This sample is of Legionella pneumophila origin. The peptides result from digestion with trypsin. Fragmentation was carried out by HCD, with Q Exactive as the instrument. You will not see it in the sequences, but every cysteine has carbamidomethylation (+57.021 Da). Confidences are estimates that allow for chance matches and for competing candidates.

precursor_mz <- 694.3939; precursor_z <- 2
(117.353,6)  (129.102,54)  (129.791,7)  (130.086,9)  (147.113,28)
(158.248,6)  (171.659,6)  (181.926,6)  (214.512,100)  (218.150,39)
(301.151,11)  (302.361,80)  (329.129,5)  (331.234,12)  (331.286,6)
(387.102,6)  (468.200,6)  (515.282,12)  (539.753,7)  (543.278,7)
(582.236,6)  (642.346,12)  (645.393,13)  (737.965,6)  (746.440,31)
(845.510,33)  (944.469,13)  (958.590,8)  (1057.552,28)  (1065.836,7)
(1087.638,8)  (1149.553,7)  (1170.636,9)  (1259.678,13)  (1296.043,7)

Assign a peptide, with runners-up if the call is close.
KGDEIVTSGGILAK
Probability: 99%

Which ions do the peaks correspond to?
147.113 = y1 +K | 218.150 = y2 +A | 331.234 = y3 +L | 645.393 = y7 | 746.440 = y8 +T | 845.510 = y9 +V | 958.590 = y10 +I | 1087.638 = y11 +E | 1259.678 = y13 +GD | 301.151 = b3 +KGD | 543.278 = b5 +EI | 642.346 = b6 +V | 944.469 = b10 | 1057.552 = b11 +I | 1170.636 = b12 +L | 129.102 = y1-H2O | 130.086 = y1-NH3 | 515.282 = a5

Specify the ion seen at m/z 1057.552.
The ion b11 gives the peak at m/z 1057.552; it corresponds to the first 11 residues (KGDEIVTSGGI), charge 1+.

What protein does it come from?
Sec translocon accessory complex subunit YajC (yajC, A0A129BXR8), residues 60 to 73.

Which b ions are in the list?
b3, b5, b6, b10, b11 and b12.

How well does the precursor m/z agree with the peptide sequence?
With a calculated m/z of 694.3932, the error comes to +1.0 ppm.